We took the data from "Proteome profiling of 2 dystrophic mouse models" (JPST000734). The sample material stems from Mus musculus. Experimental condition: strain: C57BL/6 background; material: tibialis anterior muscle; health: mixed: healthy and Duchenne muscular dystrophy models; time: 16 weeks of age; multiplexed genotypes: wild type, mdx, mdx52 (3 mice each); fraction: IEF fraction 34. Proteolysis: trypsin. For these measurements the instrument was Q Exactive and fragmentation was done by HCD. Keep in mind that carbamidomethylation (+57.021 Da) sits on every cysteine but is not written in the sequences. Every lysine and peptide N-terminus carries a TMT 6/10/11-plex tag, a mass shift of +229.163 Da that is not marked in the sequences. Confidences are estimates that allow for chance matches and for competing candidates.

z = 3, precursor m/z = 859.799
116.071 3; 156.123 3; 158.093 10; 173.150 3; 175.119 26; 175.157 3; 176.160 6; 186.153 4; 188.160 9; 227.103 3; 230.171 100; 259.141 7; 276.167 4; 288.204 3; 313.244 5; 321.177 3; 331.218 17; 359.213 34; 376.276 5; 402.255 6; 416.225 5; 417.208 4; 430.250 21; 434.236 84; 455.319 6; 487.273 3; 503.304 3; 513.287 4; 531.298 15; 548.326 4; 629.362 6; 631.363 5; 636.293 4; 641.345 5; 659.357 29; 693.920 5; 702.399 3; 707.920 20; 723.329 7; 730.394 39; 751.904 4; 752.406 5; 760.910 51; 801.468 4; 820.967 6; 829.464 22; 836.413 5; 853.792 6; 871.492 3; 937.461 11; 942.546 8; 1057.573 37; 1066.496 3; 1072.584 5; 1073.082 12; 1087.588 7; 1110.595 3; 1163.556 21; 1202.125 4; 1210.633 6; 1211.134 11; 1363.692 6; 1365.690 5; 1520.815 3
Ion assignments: 158.09 [y1-NH3]; 175.12 [y1]; 227.10 [int PE]; 230.17 [cleaved tag]; 259.14 [y2-NH3]; 276.17 [y2]; 331.22 [a1]; 359.21 [b1]; 402.26 [a2]; 416.23 [y4-H2O]; 417.21 [y4-NH3]; 430.25 [b2]; 434.24 [y4]; 455.32 [int KP]; 503.30 [a3]; 513.29 [b3-H2O]; 531.30 [b3]; 631.36 [a4]; 636.29 [y6]; 641.35 [b4-H2O]; 659.36 [b4]; 702.40 [a5]; 707.92 [b9^2]; 723.33 [y7]; 730.39 [b5]; 751.90 [y12-H2O^2]; 752.41 [y12-H2O^2 isotope]; 760.91 [y12^2]; 801.47 [a6]; 820.97 [b11^2]; 829.46 [b6]; 836.41 [y8]; 853.79 [parent-H2O^3]; 871.49 [b12^2]; 937.46 [y9]; 942.55 [b7]; 1057.57 [b8]; 1066.50 [y10]; 1072.58 [b16^2]; 1163.56 [y11]; 1520.82 [y12]
Leading candidate: EATQAVLDKPETLSSDASTR
Confidence: 0.99
Elemental formula: C103[13C]8H187N27[15N]2O40
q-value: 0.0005
Taxon: Mus musculus
Residues whose order the peaks leave open: S15-D16, A17-S18